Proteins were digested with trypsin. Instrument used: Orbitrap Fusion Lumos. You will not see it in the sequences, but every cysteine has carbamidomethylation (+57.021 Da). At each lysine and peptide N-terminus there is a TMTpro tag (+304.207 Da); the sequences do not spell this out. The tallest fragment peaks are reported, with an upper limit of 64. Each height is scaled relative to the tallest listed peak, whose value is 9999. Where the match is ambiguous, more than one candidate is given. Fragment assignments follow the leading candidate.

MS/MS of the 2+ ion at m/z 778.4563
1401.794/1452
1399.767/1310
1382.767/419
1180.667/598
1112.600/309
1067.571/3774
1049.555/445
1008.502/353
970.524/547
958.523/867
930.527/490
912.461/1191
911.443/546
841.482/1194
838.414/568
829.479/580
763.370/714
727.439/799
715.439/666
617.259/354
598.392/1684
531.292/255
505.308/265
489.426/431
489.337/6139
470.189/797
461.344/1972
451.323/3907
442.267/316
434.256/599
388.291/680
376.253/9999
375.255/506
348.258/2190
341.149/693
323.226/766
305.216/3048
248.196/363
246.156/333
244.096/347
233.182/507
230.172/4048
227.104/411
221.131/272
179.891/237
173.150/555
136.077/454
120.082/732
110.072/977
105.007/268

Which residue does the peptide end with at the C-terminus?
Lysine, written K.

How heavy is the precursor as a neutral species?
1554.898 Da, where the mass equals 2 times (m/z − 1.00728).

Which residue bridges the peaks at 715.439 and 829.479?
Gap 114.040: asparagine (N), residue mass 114.043.

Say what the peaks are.
376.253 -> b1, 489.337 -> b2, 451.323 -> y1, 1067.571 -> y6, 305.216 -> tag ion, 348.258 -> a1, 461.344 -> a2, 598.392 -> y2, 841.482 -> y4, 958.523 -> b6, 727.439 -> y3, 470.189 -> internal-PENE, 120.082 -> imm. F, 341.149 -> internal-PEN, 715.439 -> b4, 1180.667 -> y7, 829.479 -> b5, 970.524 -> y5, 930.527 -> a6, 1049.555 -> y6-H2O, 227.104 -> internal-PE, 617.259 -> internal-PENEF, 244.096 -> internal-EN

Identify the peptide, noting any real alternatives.
ALPENEFK (0.99)

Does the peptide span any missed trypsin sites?
Missed cleavages: none.

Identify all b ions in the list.
b1, b2, b4, b5 and b6.

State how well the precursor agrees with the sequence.
Theoretical m/z 778.4524; mass error +5.0 ppm.